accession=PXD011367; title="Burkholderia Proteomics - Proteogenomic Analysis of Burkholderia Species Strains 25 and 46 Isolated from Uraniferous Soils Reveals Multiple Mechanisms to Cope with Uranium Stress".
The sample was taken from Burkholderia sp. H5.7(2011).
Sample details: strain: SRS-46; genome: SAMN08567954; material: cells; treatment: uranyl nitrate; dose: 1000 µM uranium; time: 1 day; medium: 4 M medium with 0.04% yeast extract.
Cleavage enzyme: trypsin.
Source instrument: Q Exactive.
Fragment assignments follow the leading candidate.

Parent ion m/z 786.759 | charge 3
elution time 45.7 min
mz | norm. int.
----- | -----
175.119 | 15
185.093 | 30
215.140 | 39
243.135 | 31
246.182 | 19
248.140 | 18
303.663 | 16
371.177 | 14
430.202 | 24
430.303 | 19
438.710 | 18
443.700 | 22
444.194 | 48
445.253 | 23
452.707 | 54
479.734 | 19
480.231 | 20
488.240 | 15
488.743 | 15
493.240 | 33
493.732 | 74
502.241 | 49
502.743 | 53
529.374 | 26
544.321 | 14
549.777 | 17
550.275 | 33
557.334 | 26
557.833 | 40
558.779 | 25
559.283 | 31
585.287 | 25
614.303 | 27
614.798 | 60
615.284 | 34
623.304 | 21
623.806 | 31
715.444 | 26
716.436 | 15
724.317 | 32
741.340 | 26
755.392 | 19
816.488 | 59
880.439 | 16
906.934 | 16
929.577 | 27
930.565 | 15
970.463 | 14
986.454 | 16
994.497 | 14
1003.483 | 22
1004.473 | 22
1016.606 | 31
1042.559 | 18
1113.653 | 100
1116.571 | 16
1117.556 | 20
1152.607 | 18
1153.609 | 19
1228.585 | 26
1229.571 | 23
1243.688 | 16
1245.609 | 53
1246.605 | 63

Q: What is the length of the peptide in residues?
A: A total of 21 residues.

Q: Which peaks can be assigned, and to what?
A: y_2 = 246.182 | y_4 = 430.303 | y_5 = 529.374 | y_7 = 715.444 | y_8 = 816.488 | y_9 = 929.577 | y_10 = 1016.606 | y_11 = 1113.653 | y_11 2+ = 557.334 | b_6 = 741.340 | b_6 2+ = 371.177 | b_7 2+ = 452.707 | b_8 = 1003.483 | b_8 2+ = 502.241 | b_9 = 1116.571 | b_9 2+ = 558.779 | b_10 = 1245.609 | b_10 2+ = 623.304 | b_6-NH3 = 724.317 | b_7-H2O 2+ = 443.700 | b_7-NH3 2+ = 444.194 | b_8-NH3 = 986.454 | b_8-H2O 2+ = 493.240 | b_8-NH3 2+ = 493.732 | b_9-H2O 2+ = 549.777 | b_9-NH3 2+ = 550.275 | b_10-NH3 = 1228.585 | b_10-H2O 2+ = 614.303 | b_10-NH3 2+ = 614.798 | b_16-NH3 2+ = 906.934 | a_2 = 248.140 | internal-PS = 185.093 | internal-LT = 215.140 | internal-LE = 243.135 | internal-PSLTAD = 585.287 | b_8 2+ 13C = 502.743 | b_9 2+ 13C = 559.283 | b_10 2+ 13C = 623.806 | b_10 13C = 1246.605

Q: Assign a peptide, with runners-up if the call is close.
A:
#1 QFGDRHYVLEPSLTADVALVK, probability 0.99

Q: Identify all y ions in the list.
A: y2, y4, y5, y7, y8, y9, y10 and y11.